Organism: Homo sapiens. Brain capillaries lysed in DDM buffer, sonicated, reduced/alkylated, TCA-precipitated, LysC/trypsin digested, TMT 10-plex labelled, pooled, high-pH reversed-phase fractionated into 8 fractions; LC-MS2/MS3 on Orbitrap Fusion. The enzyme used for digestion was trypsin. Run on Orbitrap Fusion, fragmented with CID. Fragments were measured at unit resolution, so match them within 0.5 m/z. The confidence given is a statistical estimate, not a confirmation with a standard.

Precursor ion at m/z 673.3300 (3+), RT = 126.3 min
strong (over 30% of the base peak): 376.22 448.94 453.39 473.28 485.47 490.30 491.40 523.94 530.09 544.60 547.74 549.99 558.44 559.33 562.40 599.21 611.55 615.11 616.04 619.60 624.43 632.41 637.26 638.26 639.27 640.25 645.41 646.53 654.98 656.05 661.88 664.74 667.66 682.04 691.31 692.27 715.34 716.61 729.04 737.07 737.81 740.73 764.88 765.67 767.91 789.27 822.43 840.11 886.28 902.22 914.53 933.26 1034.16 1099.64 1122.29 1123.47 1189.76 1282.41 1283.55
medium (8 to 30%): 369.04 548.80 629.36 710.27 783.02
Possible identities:
1) TDSQLEDLGYC[Carbamidomethyl]VFNK[TMT6plex] (confidence 99%)
Elemental formula: C85[13C]4H137N20[15N]O30S; Theoretical neutral mass: 2016.9665 Da; Explained intensity: 23%; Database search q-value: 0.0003; From protein: Microtubule-associated protein 2 (MAP2, P11137); Species: Homo sapiens; Precursor neutral mass: 2016.968 Da; Residues whose order the peaks leave open: T1-L5, E6-D7, G9-Y10
Interpreted peaks:
  369.04 y_4++
  376.22 y_1
  490.30 y_2
  491.40 y_2 isotope
  637.26 y_3
  691.31 b_12++
  737.81 y_10++
  764.88 b_13++
  789.27 b_7
  902.22 b_8
  1122.29 b_10
  1282.41 b_11